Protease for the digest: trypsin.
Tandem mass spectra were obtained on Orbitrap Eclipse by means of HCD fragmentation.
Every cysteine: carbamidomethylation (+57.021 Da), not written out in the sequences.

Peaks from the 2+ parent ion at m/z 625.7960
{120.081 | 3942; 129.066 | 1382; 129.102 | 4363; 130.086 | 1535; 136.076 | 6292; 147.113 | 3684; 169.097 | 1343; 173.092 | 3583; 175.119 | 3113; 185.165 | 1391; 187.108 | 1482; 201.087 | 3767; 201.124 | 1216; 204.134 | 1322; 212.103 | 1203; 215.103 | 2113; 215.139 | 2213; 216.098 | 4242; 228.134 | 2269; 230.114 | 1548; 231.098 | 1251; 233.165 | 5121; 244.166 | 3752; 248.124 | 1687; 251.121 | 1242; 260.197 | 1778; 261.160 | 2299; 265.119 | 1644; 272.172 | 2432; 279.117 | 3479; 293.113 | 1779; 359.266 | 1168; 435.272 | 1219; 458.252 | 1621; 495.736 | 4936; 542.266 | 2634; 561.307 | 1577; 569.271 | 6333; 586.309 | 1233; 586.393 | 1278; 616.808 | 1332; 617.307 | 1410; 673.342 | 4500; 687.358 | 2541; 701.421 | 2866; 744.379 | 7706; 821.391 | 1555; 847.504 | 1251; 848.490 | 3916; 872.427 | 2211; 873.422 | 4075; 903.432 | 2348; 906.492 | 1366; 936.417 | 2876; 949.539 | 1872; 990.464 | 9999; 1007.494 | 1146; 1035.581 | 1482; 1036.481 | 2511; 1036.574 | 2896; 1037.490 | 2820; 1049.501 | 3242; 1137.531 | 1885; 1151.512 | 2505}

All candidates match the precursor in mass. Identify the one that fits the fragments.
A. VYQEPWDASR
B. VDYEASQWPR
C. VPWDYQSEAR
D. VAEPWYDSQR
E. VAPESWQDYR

B: VDYEASQWPR.

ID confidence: near certain
Identified fragments: y1 (175.119); y2 (272.172); y3 (458.252); y4 (586.309); y5 (673.342); y6 (744.379); y7 (873.422); y8 (1036.481); y9 (1151.512); b2 (215.103); a2 (187.108); immonium Y (136.076); y8+i (1037.490)
Probable second peptide in the scan: IFSSEHDIFR (2+, m/z 625.81): b2 (261.160); y3 (435.272); y5 (687.358); y7 (903.432); y8 (990.464); y9 (1137.531)